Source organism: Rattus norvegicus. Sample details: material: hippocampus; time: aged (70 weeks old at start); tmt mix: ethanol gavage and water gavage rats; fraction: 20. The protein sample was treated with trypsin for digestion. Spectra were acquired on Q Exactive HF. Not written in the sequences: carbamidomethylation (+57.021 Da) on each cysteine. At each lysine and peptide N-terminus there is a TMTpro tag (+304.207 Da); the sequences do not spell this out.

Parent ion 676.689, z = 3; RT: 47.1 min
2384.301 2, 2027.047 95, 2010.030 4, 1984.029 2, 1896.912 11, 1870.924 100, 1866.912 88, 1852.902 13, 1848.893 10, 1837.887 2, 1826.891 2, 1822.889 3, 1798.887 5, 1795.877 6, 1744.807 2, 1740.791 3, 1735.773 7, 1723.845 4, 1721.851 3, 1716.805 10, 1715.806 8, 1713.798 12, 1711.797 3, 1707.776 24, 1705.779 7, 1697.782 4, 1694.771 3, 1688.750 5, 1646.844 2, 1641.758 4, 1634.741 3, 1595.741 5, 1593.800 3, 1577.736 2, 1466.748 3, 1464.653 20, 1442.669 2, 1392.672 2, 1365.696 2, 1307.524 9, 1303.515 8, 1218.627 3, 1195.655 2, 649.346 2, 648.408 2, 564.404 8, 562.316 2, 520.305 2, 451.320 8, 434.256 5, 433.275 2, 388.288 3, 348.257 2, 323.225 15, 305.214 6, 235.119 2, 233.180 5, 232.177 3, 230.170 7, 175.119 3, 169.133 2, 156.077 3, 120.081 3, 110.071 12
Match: EQTFSGGTSQDIK with a sodium ion in place of a proton (+21.982 Da); the site is not settled
Match probability: 40%
Other possibilities: none of these (60%)
Measured neutral mass: 2027.045 Da
Matched peaks: immonium F (120.081), tag ion (305.214), b1 (434.256), y1 (451.320), b2 (562.316), y2 (564.404), y9 (1218.627), y10 (1365.696), b11 (1464.653), y11 (1466.748), b12 (1577.736)